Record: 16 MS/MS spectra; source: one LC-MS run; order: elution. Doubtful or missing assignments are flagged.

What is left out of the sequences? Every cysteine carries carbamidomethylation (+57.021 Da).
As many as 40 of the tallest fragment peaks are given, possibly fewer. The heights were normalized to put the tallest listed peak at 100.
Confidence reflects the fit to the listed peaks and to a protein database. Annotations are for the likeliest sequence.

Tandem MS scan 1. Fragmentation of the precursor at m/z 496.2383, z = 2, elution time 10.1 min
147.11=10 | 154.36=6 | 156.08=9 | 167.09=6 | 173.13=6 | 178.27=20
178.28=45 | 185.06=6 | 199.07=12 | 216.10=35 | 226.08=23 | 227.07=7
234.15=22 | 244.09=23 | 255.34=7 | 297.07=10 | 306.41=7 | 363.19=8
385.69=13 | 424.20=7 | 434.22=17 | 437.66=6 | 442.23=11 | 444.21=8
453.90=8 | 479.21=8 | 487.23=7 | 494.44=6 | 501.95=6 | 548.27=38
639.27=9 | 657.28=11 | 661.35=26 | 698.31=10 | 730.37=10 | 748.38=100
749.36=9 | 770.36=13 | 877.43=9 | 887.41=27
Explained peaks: {"y1 +K": 147.11, "y2 +S": 234.15, "y3 +E": 363.19, "y4 +A": 434.22, "y5 +N": 548.27, "y6 +L": 661.35, "y7 +S": 748.38, "y8 +E": 877.43, "b2 +NE": 244.09, "b4 +SL": 444.21, "y7-H2O": 730.37, "b2-H2O": 226.08, "b2-NH3": 227.07, "a2": 216.10, "parent-H2O++": 487.23}
Top candidate: NESLNAESK
How sure: 0.99
Molecular formula: C39H66N12O18; Precursor mass error: +0.2 ppm

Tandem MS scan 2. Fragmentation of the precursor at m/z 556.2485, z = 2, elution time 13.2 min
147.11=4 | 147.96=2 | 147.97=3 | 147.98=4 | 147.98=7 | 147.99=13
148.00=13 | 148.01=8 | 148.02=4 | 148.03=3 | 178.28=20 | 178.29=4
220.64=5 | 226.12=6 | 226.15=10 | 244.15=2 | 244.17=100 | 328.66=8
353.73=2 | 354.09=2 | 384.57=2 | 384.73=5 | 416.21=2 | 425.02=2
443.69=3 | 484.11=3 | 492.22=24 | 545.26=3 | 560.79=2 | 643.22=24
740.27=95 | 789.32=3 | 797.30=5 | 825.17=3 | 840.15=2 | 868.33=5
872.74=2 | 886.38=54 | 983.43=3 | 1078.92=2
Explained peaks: {"y1 +K": 147.11, "y2 +P": 244.17, "y4 +GD": 416.21, "y5 +E": 545.26, "y7 +ED": 789.32, "y8 +P": 886.38, "y8++": 443.69, "y9 +P": 983.43, "y9++": 492.22, "b3 +AGP": 226.12, "b9": 868.33, "y2-H2O": 226.15, "internal PEDEGD": 643.22}
Top candidate: AGPPEDEGDPK
How sure: 0.99
Molecular formula: C46H70N12O20; Precursor mass error: -0.4 ppm

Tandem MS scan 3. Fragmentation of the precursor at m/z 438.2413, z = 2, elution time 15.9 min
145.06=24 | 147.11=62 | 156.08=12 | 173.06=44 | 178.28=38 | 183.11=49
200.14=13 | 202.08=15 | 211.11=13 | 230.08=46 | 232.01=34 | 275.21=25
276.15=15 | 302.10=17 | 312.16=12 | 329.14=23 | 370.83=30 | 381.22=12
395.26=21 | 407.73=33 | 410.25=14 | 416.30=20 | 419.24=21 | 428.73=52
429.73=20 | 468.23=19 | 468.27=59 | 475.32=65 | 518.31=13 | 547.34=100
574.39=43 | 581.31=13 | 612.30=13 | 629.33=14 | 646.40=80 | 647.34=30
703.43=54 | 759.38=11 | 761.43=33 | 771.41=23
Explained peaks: {"y1 +K": 147.11, "y3 +IR": 416.30, "y4 +M": 547.34, "y5 +V": 646.40, "y6 +D": 761.43, "y6++": 381.22, "b2 +ND": 230.08, "b3 +V": 329.14, "a2": 202.08, "parent-NH3++": 429.73}
Top candidate: NDVMIRK
How sure: 0.99
Molecular formula: C36H66N12O11S; Precursor mass error: -1.6 ppm

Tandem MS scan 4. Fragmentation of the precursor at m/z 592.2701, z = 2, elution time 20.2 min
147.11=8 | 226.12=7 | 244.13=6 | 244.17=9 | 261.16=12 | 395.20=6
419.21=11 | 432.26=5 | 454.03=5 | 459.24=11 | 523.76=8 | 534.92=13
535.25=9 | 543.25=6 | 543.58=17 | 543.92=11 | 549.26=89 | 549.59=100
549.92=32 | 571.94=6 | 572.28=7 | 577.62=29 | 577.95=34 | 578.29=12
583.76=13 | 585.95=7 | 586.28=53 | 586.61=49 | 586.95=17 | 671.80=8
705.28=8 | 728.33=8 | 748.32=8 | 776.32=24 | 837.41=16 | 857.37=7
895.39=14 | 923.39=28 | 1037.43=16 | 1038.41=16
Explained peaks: {"y1 +K": 147.11, "y2 +N": 261.16, "b6": 705.28, "b7 +A": 776.32, "b8 +F": 923.39, "b9 +N": 1037.43, "y2-NH3": 244.13, "a7": 748.32, "a8": 895.39, "parent-NH3++": 583.76}
Top candidate: RAGEMCAFNK
How sure: 0.90
Molecular formula: C48H78N16O15S2; Precursor mass error: -1.5 ppm

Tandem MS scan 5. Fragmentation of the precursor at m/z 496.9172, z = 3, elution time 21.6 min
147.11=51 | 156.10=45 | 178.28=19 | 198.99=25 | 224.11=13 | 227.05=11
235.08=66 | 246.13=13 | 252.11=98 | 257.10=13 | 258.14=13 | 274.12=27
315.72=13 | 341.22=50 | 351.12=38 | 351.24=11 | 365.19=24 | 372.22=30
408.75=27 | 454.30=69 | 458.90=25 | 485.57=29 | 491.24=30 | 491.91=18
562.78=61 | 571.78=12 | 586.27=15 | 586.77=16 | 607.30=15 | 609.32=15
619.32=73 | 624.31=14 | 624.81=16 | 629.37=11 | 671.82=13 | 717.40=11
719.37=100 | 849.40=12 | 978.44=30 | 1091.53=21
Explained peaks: {"y1 +K": 147.11, "y10++": 562.78, "y11++ +I": 619.32, "y12+++ +H": 458.90, "b2 +NH": 252.11, "b3 +I": 365.19, "b10++": 571.78, "b11++ +A": 607.30, "b12++ +E": 671.82, "y2-H2O": 258.14, "b2-NH3": 235.08, "a2": 224.11, "parent-NH3+++": 491.24}
Top candidate: NHIGMGVRYNAEK
How sure: 0.99
Molecular formula: C63H101N21O19S; Precursor mass error: -0.4 ppm

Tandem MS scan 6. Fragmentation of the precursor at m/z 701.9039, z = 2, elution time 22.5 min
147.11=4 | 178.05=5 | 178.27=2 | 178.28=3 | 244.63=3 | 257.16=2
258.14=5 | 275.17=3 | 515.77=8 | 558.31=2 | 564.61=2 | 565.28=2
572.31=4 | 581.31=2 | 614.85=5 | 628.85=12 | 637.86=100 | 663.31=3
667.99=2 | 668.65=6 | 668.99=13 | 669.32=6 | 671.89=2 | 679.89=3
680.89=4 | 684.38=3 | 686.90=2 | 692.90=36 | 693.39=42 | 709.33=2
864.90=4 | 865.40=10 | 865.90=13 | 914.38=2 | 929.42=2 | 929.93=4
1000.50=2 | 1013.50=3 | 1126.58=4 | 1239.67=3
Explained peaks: {"y1 +K": 147.11, "b9++": 515.77, "b10++ +L": 572.31, "b11++ +L": 628.85, "b9-NH3": 1013.50, "b10-NH3": 1126.58, "b11-NH3": 1239.67, "parent-H2O++": 692.90, "parent-NH3++": 693.39}
Top candidate: ASTLSRREELLK
How sure: 0.90
Molecular formula: C59H107N19O20; Precursor mass error: -0.5 ppm

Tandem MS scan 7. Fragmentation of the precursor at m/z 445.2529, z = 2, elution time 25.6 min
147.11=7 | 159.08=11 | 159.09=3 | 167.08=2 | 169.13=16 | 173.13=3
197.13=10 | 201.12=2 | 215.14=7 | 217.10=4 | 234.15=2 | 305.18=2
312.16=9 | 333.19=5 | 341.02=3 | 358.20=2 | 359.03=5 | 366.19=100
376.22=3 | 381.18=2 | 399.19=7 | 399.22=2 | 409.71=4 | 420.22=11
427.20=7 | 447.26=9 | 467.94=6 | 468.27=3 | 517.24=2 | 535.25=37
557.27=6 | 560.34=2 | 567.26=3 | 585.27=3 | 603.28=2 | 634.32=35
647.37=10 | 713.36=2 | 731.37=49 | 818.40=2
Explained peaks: {"y1 +K": 147.11, "y2 +S": 234.15, "y3 +A": 305.18, "y4 +A": 376.22, "y5 +A": 447.26, "y6 +L": 560.34, "y7 +S": 647.37, "b3-H2O": 312.16, "a2": 215.14}
Top candidate: EISLAAASK
How sure: 0.90
Molecular formula: C38H68N10O14; Precursor mass error: -0.4 ppm

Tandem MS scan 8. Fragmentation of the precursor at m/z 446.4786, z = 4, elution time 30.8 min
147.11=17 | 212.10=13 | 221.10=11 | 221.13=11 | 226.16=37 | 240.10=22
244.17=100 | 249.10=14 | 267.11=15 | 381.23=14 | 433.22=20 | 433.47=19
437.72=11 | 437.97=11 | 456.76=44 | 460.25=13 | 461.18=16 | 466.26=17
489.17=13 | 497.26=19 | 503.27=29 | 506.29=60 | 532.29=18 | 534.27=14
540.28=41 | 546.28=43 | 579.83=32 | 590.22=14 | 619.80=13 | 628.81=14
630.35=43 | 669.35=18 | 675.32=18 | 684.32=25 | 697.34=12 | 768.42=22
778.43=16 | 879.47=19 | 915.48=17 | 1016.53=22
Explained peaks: {"y1 +K": 147.11, "y2 +P": 244.17, "y3 +H": 381.23, "y7++": 456.76, "y8++ +V": 506.29, "y9++ +F": 579.83, "y10++ +T": 630.35, "y11+++ +H": 466.26, "y2-H2O": 226.16, "b2-H2O": 240.10, "internal FRLD": 532.29}
Top candidate: EQEHTFVFRLDHPK
How sure: 0.99
Molecular formula: C81H119N23O23; Precursor mass error: +0.2 ppm

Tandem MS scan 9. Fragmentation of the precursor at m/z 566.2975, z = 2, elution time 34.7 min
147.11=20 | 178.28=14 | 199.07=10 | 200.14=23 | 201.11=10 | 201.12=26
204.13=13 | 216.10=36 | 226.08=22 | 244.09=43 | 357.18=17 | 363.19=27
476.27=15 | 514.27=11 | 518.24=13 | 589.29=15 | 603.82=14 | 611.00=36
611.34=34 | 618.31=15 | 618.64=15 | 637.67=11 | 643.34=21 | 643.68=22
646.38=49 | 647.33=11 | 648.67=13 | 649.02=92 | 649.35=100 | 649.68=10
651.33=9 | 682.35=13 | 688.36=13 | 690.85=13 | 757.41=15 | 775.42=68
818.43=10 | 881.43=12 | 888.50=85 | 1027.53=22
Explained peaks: {"y1 +K": 147.11, "y3 +SE": 363.19, "y4 +I": 476.27, "y6 +GL": 646.38, "y7 +E": 775.42, "y8 +L": 888.50, "b2 +NE": 244.09, "b3 +L": 357.18, "y7-H2O": 757.41, "b2-H2O": 226.08, "a2": 216.10}
Top candidate: NELEGLISEK
How sure: 0.99
Molecular formula: C48H82N12O19; Precursor mass error: -1.3 ppm

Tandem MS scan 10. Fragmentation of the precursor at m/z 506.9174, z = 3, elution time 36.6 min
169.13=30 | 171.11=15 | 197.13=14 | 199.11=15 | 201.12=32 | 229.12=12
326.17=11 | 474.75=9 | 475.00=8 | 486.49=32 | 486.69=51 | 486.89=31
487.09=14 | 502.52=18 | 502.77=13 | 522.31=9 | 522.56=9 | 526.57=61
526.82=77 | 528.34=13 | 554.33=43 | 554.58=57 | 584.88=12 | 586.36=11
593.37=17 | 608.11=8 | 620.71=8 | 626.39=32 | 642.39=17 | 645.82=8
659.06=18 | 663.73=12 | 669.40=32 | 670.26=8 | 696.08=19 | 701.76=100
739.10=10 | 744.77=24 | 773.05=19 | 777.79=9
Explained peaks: {"y10++": 645.82, "b2 +DI": 229.12, "a2": 201.12}
Top candidate: DIEHFLEMSRNK
How sure: 0.60

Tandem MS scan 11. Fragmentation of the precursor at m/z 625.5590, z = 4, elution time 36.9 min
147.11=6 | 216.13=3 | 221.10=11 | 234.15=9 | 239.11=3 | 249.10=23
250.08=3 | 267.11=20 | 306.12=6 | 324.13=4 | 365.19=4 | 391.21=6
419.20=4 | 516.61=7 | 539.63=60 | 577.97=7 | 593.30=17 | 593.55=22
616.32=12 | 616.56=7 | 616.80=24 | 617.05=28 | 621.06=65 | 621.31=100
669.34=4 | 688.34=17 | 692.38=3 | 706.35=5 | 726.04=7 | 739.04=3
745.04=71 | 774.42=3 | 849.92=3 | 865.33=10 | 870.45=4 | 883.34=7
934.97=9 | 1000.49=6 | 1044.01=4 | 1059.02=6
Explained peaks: {"y1 +K": 147.11, "y2 +S": 234.15, "y3 +M": 365.19, "y13+++": 539.63, "y14+++ +D": 577.97, "y15+++ +D": 616.32, "y17+++ +TD": 688.34, "y18+++ +I": 726.04, "y19+++ +G": 745.04, "b2 +EH": 267.11, "b3 +G": 324.13, "b8": 883.34, "b15+++": 593.30, "b17+++ +VE": 669.34, "y2-H2O": 216.13, "b2-H2O": 249.10, "b3-H2O": 306.12, "b4-H2O": 419.20, "b8-H2O": 865.33, "b18-H2O++": 1059.02, "a2": 239.11, "parent-H2O++++": 621.06, "parent-NH3++++": 621.31}
Top candidate: EHGITDDDLRVRQEIVEEMSK
How sure: 0.98
Molecular formula: C103H171N31O39S; Precursor mass error: -0.1 ppm

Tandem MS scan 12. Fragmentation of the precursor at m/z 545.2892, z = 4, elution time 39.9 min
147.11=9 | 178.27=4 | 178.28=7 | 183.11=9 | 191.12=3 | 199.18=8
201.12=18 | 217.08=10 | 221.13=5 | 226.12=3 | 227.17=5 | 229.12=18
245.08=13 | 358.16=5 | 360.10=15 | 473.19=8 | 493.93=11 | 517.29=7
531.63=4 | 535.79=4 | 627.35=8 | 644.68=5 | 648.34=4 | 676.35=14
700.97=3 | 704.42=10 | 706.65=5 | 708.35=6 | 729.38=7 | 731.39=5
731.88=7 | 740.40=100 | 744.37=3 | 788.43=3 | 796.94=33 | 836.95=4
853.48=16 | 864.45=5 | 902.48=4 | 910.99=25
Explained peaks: {"y1 +K": 147.11, "y9++": 627.35, "y11++ +PE": 740.40, "y11+++": 493.93, "y12++ +I": 796.94, "y12+++": 531.63, "y13++ +I": 853.48, "y14++ +D": 910.99, "b2 +LD": 229.12, "b3 +E": 358.16, "b4 +D": 473.19, "y11-H2O++": 731.39, "y11-NH3++": 731.88, "y12-NH3++": 788.43, "y14-NH3++": 902.48, "b12-NH3++": 744.37, "a2": 201.12, "internal II-CO": 199.18, "internal DE-CO": 217.08, "internal II": 227.17, "internal DE": 245.08, "internal DED": 360.10}
Top candidate: LDEDIIPELRFYRHYAK
How sure: 0.90
Molecular formula: C101H152N26O28; Precursor mass error: +0.3 ppm

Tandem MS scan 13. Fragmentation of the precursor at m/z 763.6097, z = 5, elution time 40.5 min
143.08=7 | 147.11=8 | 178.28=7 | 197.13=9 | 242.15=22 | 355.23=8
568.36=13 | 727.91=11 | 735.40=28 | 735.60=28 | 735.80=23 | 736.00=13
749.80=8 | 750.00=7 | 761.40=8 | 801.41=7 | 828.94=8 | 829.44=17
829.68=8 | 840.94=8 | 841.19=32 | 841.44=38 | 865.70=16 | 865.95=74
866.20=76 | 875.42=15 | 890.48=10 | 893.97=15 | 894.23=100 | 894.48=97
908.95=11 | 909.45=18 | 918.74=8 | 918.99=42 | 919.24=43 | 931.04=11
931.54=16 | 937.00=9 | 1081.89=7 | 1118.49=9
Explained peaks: {"y1 +K": 147.11, "y13++": 727.91, "y15++ +SD": 828.94, "y16++ +C": 908.95, "b2 +AA": 143.08, "b3 +V": 242.15, "b4 +L": 355.23, "b18++": 931.04, "y16++ M+1": 909.45, "b18++ M+1": 931.54}
Top candidate: AAVLVANTVDREGRPVLVHCSDGWDRTPQIVALAK
How sure: 0.60

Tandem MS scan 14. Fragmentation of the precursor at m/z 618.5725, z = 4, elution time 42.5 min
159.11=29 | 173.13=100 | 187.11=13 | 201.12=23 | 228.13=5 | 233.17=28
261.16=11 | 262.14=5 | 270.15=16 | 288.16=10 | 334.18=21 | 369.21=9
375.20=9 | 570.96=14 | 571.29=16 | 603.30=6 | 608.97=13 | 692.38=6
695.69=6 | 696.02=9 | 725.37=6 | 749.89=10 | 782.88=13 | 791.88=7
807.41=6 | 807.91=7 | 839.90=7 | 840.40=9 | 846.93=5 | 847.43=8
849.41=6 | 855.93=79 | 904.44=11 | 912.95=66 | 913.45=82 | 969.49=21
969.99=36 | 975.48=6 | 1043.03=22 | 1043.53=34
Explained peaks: {"y2 +DK": 262.14, "y11++": 692.38, "y12++ +D": 749.89, "y13++ +D": 807.41, "y14++ +P": 855.93, "y14+++": 570.96, "y15++ +N": 912.95, "y15+++": 608.97, "y16++ +I": 969.49, "y17++ +F": 1043.03, "y17+++": 695.69, "b2 +SI": 201.12, "b3 +S": 288.16, "y14-H2O++": 846.93, "y14-NH3++": 847.43, "b3-H2O": 270.15, "b4-H2O": 369.21, "a2": 173.13, "internal SV-CO": 159.11, "internal SV": 187.11, "internal IN": 228.13, "internal FI-CO": 233.17, "internal FI": 261.16, "internal SVF": 334.18, "internal FIN": 375.20, "y14+++ M+1": 571.29, "y17+++ M+1": 696.02, "y13++ M+1": 807.91, "y15++ M+1": 913.45, "y16++ M+1": 969.99, "y17++ M+1": 1043.53}
Top candidate: SISVFINPDDVTRPHFRIDDK
How sure: 0.99
Molecular formula: C110H171N31O34; Precursor mass error: +0.2 ppm

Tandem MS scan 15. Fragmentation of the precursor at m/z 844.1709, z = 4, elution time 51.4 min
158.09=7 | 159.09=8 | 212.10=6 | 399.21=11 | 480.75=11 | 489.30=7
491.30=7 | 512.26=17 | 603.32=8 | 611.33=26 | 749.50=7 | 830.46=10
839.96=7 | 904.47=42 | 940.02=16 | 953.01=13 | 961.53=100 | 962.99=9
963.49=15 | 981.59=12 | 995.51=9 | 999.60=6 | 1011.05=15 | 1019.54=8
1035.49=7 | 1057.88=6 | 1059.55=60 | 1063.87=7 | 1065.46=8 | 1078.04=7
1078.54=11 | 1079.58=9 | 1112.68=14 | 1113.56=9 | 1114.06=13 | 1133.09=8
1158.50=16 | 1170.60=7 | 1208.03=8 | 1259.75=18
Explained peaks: {"y4": 489.30, "y16++": 962.99, "y18++ +TE": 1078.04, "y19++ +A": 1113.56, "b9": 1035.49, "a2": 158.09, "y16++ M+1": 963.49, "y18++ M+1": 1078.54, "y19++ M+1": 1114.06}
Top candidate: NAEDVQHQILATESSNQEYVRMLLDLQTK
How sure: 0.60

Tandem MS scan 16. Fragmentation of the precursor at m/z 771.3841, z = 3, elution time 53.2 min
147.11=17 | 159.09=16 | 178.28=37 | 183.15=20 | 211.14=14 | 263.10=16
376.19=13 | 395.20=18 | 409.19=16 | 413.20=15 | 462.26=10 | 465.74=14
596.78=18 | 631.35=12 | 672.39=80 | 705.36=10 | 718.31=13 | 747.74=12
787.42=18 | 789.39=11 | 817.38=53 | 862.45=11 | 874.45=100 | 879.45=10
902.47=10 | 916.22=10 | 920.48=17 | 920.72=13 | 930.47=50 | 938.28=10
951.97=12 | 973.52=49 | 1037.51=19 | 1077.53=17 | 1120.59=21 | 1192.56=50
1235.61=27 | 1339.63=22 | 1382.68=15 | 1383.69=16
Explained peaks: {"y1 +K": 147.11, "y4 +SDL": 462.26, "y6 +PL": 672.39, "y7 +D": 787.42, "y8 +S": 874.45, "y9 +V": 973.52, "y10 +F": 1120.59, "y11 +D": 1235.61, "y12 +F": 1382.68, "b5": 718.31, "b6 +V": 817.38, "b6++": 409.19, "b7 +L": 930.47, "b7++": 465.74, "b8 +F": 1077.53, "b9 +D": 1192.56, "b9++": 596.78, "b10 +F": 1339.63, "a6": 789.39, "a7": 902.47, "internal PL-CO": 183.15, "internal PL": 211.14, "internal FD": 263.10, "internal LFD": 376.19, "internal SDPL": 413.20, "y12 M+1": 1383.69}
Top candidate: LRQCCVLFDFVSDPLSDLK
How sure: 0.99
Molecular formula: C102H162N26O31S2; Precursor mass error: -1.6 ppm

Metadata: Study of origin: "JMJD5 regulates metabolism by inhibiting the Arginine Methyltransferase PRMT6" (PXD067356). The study covers Homo sapiens and Mus musculus. The sample: genotype: JMJD5 catalytically dead mutant. The peptides result from digestion with trypsin. MS2 spectra: HCD, acquired on Orbitrap Fusion Lumos.